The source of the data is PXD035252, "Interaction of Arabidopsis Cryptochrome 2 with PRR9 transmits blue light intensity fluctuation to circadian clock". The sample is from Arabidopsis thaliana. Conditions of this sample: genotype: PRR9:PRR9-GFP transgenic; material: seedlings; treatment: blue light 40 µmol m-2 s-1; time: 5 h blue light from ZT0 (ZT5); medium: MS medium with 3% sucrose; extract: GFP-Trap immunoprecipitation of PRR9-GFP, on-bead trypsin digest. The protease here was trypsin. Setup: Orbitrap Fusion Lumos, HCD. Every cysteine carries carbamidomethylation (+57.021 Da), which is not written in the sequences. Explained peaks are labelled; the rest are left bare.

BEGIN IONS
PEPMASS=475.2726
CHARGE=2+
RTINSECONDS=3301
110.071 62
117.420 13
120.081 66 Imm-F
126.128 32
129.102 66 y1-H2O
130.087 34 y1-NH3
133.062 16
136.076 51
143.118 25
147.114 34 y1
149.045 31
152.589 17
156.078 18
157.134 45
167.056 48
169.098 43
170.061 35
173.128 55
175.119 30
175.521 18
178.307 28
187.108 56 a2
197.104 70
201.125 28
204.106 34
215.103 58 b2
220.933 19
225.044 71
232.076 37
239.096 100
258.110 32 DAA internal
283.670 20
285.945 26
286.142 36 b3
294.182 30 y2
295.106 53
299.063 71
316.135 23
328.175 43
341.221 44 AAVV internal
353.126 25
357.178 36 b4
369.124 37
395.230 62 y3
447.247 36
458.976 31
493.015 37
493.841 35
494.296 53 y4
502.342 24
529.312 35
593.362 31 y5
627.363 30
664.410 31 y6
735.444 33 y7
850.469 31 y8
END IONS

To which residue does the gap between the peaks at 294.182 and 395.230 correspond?
Here the gap is 101.048, a match for threonine (T) with its residue mass of 101.048.

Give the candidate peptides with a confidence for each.
1. VDAAVVTFK 0.99

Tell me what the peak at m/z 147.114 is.
Peak m/z 147.114 -> y1: the last residue (K), charge 1+.

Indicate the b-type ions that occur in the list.
b2, b3 and b4.

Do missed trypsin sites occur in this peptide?
Missed sites: 0.

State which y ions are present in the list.
y1, y2, y3, y4, y5, y6, y7 and y8.